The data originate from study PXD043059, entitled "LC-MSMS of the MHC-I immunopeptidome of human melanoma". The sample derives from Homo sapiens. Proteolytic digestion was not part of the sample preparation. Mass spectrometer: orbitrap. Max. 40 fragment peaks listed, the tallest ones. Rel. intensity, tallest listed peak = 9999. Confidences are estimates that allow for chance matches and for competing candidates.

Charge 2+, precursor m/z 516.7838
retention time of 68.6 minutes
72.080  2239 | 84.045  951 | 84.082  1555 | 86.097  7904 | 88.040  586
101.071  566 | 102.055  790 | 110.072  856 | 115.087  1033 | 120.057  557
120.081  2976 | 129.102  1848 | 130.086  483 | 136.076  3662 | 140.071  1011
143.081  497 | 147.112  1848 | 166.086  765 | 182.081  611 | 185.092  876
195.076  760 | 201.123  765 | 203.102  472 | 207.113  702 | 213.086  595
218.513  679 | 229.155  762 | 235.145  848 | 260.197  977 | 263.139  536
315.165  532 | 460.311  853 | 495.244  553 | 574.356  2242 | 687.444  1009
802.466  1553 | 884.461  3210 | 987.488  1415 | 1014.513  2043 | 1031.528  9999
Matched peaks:
y(1) +K 147.112
y(2) +I 260.197
y(4) +SL 460.311
y(5) +N 574.356
y(6) +L 687.444
y(7) +D 802.466
y(1)-18 129.102
y(1)-17 130.086
b(2)-18 213.086
a(1) 102.055
a(2) 203.102
internal LNS 315.165
imm. E-18 84.045
imm. K-17 84.082
imm. L/I 86.097
imm. D 88.040
Candidate peptides:
* ETDLNSLIK (99%)
Modified residues: none | Elemental formula: C44H77N11O17 | Monoisotopic mass: 1031.5499 Da | Intensity explained: 39% | Bond coverage: 6 of 8 | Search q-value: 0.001 | Residues whose order the peaks leave open: E1-T2, S6-L7